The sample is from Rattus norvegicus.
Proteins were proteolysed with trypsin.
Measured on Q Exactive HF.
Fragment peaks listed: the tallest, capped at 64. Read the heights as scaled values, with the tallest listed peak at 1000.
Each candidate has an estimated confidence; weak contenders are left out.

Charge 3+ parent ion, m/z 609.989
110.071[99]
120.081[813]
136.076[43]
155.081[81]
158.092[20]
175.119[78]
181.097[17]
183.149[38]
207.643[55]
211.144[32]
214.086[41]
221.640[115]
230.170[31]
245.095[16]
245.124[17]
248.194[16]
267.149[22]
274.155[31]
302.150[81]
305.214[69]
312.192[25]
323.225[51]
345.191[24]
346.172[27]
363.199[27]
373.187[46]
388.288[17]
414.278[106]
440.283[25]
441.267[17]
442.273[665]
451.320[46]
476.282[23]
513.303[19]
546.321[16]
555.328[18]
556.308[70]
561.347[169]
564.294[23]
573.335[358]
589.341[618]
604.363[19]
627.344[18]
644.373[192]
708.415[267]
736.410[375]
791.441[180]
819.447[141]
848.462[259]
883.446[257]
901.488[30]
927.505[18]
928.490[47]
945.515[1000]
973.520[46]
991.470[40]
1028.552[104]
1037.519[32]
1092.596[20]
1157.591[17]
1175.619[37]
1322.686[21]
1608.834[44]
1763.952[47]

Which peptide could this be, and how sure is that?
[+304.2071]-HFFM[+15.9949]PGFAPLTSR
Certainty: 99%

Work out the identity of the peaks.
175.119 y1, 363.199 y3, 476.282 y4, 573.335 y5, 644.373 y6, 791.441 y7, 848.462 y8, 945.515 y9, 442.273 b1, 221.640 b1^2+, 589.341 b2, 736.410 b3, 883.446 b4, 1037.519 b6, 158.092 y1-NH3, 245.124 y2-NH3, 345.191 y3-H2O, 346.172 y3-NH3, 555.328 y5-H2O, 556.308 y5-NH3, 627.344 y6-NH3, 927.505 y9-H2O, 928.490 y9-NH3, 1028.552 y10-CH4SO, 1175.619 y11-CH4SO, 1322.686 y12-CH4SO, 819.447 b4-CH4SO, 973.520 b6-CH4SO, 414.278 a1, 561.347 a2, 708.415 a3, 155.081 int(PG), 183.149 int(PL-CO), 211.144 int(PL), 245.095 int(M[+15.9949]P), 302.150 int(PGF), 312.192 int(PLT), 373.187 int(PGFA), 110.071 Imm-H, 120.081 Imm-F, 305.214 tag ion

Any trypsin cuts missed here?
No missed cleavages.

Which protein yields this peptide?
Tubulin beta-4B chain (Tubb4b, Q6P9T8), residues 264 to 276 (shared; other genes: 6).

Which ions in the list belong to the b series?
b1, b2, b3, b4 and b6.